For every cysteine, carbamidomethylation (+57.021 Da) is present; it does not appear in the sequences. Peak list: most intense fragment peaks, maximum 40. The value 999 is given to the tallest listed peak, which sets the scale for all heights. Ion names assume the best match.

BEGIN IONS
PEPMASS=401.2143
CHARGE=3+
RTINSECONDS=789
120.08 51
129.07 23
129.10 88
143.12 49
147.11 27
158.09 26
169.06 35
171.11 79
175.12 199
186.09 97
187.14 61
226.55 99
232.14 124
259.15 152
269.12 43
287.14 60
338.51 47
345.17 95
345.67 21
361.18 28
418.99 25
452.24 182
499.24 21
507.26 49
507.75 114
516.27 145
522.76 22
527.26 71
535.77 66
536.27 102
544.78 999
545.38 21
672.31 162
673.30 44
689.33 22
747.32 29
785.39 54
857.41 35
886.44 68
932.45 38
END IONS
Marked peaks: 175.12 -> y1, 232.14 -> y2, 361.18 -> y3, 259.15 -> y4 2+, 689.33 -> y6, 345.17 -> y6 2+, 452.24 -> y8 2+, 516.27 -> y9 2+, 544.78 -> y10 2+, 171.11 -> b2, 158.09 -> y1-NH3, 672.31 -> y6-NH3, 785.39 -> y7-NH3, 886.44 -> y8-NH3, 507.26 -> y9-H2O 2+, 507.75 -> y9-NH3 2+, 535.77 -> y10-H2O 2+, 536.27 -> y10-NH3 2+, 143.12 -> a2, 186.09 -> int GQ, 269.12 -> int GQT-H2O, 287.14 -> int GQT
Interpretation: IGQTIGDREGR
Assignment confidence: 75%
Alternative assignments: LGQTIGDREGR (25%)
Leucine and isoleucine cannot be told apart here.
Precursor neutral mass: 1200.621 Da

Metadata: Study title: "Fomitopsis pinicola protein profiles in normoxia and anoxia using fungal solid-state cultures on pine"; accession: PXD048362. This sample is of Fomitopsis pinicola origin. The protease used was trypsin. The experiment used Orbitrap Exploris 480 as its mass spectrometer.